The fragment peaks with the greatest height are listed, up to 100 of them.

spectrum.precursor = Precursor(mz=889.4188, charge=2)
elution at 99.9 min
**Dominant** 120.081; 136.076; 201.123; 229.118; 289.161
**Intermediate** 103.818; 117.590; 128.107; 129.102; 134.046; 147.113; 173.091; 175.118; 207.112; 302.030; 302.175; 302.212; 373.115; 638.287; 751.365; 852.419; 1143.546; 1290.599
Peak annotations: 120.081 imm. F; 136.076 imm. Y; 173.091 int AT; 175.118 y1; 201.123 a2; 229.118 b2; 289.161 y2; 638.287 y5; 751.365 y6; 852.419 y7; 1143.546 y9; 1290.599 y10
Proposed sequence: DLATSFYQTLYADNR (confidence 99%)
PTMs: none | Elemental formula: C79H116N20O27 | Mass error: -5.0 ppm | Matched intensity: 74% | Bonds covered: 8 of 14 | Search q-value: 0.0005 | From protein: Cytosol aminopeptidase domain-containing protein (PTTT1_LOCUS52134, A0A8J9XCY1) | Protein's organism: Phaeodactylum tricornutum

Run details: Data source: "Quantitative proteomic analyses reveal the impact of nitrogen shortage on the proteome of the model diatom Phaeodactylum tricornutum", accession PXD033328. The sample comes from Phaeodactylum tricornutum. The sample was digested using trypsin. How were the spectra acquired? On Q Exactive HF, using HCD.